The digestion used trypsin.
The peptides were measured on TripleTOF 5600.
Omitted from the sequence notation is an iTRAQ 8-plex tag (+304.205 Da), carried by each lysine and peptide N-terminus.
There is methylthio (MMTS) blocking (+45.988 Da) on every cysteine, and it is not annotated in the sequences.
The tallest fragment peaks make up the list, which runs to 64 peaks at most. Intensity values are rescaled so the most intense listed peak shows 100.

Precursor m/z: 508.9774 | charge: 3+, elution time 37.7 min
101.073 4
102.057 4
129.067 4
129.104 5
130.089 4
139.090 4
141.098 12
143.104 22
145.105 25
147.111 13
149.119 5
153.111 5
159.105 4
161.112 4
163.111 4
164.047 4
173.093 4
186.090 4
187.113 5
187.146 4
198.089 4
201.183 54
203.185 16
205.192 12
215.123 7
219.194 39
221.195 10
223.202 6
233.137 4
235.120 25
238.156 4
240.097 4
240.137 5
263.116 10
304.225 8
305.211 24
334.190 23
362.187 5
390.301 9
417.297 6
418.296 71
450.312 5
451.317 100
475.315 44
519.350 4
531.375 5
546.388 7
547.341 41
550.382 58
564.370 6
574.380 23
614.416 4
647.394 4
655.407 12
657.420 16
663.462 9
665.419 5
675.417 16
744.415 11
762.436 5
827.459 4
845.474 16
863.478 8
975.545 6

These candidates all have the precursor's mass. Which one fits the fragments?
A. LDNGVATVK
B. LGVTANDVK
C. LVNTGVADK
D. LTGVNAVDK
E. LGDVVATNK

Candidate B: LGVTANDVK. How many b and y ions does each candidate match? 4 for A, 7 for B, 2 for C, 4 for D and 3 for E.

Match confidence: near certain, 99%
Fragment matches: cleaved tag (305.211) | a(1) (390.301) | b(1) (418.296) | y(1) (451.317) | b(2) (475.315) | a(3) (546.388) | y(2) (550.382) | b(3) (574.380) | y(3)-H2O (647.394) | b(4)-H2O (657.420) | y(3) (665.419) | y(4)-NH3 (762.436) | b(7) (975.545)